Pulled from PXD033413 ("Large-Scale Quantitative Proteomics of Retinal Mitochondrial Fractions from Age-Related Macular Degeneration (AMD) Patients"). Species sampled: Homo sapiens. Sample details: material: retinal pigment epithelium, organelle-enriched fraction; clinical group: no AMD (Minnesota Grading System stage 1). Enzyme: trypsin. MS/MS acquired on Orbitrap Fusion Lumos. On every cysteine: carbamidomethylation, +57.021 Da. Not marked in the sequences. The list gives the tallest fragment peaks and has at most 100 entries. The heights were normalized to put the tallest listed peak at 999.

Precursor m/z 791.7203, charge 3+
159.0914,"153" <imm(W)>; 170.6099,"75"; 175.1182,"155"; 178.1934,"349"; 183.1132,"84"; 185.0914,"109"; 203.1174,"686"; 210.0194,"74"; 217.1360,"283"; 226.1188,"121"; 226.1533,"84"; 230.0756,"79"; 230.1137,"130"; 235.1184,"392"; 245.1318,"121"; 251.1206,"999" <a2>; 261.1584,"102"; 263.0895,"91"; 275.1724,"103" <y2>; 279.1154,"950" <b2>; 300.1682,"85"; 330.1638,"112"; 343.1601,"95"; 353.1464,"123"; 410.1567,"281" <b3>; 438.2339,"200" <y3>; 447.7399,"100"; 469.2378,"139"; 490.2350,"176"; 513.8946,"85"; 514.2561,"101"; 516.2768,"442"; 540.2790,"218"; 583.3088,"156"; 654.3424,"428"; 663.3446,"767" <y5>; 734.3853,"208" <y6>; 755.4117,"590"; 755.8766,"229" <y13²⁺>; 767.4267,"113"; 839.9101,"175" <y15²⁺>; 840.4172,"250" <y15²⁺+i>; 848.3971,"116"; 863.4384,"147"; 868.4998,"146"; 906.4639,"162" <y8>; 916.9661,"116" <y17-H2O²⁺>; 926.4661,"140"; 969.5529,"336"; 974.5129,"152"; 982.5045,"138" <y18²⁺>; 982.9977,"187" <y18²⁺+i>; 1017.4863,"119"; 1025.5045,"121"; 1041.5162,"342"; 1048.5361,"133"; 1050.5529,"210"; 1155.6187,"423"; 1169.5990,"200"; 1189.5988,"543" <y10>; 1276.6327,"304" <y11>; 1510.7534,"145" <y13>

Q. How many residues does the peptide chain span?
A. Its length is 21 residues.

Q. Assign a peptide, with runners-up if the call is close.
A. FMMIATPAPHSPWTAAPQYQK 99%

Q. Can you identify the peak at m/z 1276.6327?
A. m/z: 1276.6327 | Ion: y11 | Description: the last 11 residues (SPWTAAPQYQK), charge 1+